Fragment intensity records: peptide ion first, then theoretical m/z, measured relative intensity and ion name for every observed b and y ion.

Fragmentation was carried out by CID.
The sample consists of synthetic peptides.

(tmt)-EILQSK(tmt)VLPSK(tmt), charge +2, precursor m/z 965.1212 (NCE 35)
359.213	9	b_1
376.276	19	y_1
463.308	6	y_2
472.297	13	b_2
560.361	96	y_3
565.389	3	y_6++
579.368	5	b_6++
585.381	15	b_3
608.905	5	y_7++
628.903	13	b_7++
672.934	8	y_8++
673.445	37	y_4
685.445	23	b_8++
713.440	18	b_4
729.476	10	y_9++
733.971	1	b_9++
772.513	17	y_5
777.487	5	b_10++
786.018	18	y_10++
800.472	11	b_5
1129.771	13	y_6
1157.729	25	b_6
1216.803	22	y_7
1256.798	43	b_7
1344.861	12	y_8
1369.882	100	b_8
1457.946	9	y_9
1553.967	4	b_10
1571.030	5	y_10

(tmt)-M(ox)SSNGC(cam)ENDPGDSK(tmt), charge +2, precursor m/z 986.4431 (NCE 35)
376.276	1	y_1
463.308	33	y_2
464.238	5	b_2
578.335	2	y_3
665.313	1	b_4
732.409	100	y_5
847.436	2	y_6
882.365	1	b_6
961.479	2	y_7
1011.407	2	b_7
1090.521	1	y_8
1125.450	1	b_8
1240.477	56	b_9
1307.573	2	y_10
1508.648	1	y_12
1509.578	12	b_12
1595.681	1	y_13

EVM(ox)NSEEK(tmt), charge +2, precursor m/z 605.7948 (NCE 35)
376.154	100	b_3
418.222	2	y_5++
490.197	3	b_4
491.739	44	y_6++
505.318	86	y_2
541.273	13	y_7++
577.229	16	b_5
634.361	63	y_3
706.271	10	b_6
721.393	32	y_4
835.436	49	y_5